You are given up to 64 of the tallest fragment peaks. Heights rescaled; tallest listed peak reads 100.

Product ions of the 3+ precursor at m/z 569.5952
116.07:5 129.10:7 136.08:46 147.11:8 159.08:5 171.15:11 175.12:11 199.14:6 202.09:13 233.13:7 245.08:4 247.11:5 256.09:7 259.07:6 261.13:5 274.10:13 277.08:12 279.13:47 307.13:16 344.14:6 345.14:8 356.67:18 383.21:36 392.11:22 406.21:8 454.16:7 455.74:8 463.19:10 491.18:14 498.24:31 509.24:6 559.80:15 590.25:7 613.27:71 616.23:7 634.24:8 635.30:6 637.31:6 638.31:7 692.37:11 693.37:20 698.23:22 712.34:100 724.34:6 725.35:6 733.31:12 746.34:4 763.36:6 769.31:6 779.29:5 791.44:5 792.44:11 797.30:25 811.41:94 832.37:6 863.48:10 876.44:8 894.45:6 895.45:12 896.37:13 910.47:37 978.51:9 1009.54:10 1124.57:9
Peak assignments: 175.12 [y1], 383.21 [y3], 498.24 [y4], 613.27 [y5], 712.34 [y6], 356.67 [y6++], 811.41 [y7], 406.21 [y7++], 910.47 [y8], 455.74 [y8++], 1009.54 [y9], 1124.57 [y10], 307.13 [b2], 454.16 [b3], 698.23 [b5], 797.30 [b6], 896.37 [b7], 763.36 [y13-H2O++], 634.24 [b5-CH4SO], 733.31 [b6-CH4SO], 779.29 [b6-H2O], 832.37 [b7-CH4SO], 279.13 [a2], 769.31 [a6], 171.15 [int(VV-CO)], 199.14 [int(VV)], 245.08 [int(ED)], 259.07 [int(M[Oxidation]E-H2O)], 277.08 [int(M[Oxidation]E)], 344.14 [int(EDV)], 392.11 [int(M[Oxidation]ED)], 491.18 [int(M[Oxidation]EDV)], 136.08 [Imm-Y]
Match: YE[Methyl]M[Oxidation]EDVVVVDDHAR
Assignment confidence: fairly high
Modified residues: methylation on E2 and oxidation on M3
Calculated monoisotopic mass: 1705.7618 Da
Mass error: +1.2 ppm
Share of listed intensity explained: 74%
Bond coverage: 11 of 13
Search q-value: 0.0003
Protein match: succinate dehydrogenase (sdhA, A0A0S3UKA6)
Protein positions: 191-204
Taxon: Prevotella intermedia
Residues whose order the peaks leave open: Y1-E2, H12-A13

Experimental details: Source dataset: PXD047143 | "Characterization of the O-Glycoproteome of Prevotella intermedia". Source organism: Prevotella intermedia ATCC 25611 = DSM 20706. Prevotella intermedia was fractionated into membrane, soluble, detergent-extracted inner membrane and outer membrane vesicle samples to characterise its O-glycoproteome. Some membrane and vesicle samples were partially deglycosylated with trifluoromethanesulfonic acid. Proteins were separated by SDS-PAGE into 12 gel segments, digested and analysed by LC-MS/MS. Protease: trypsin. Tandem mass spectra were obtained on Orbitrap Fusion Lumos.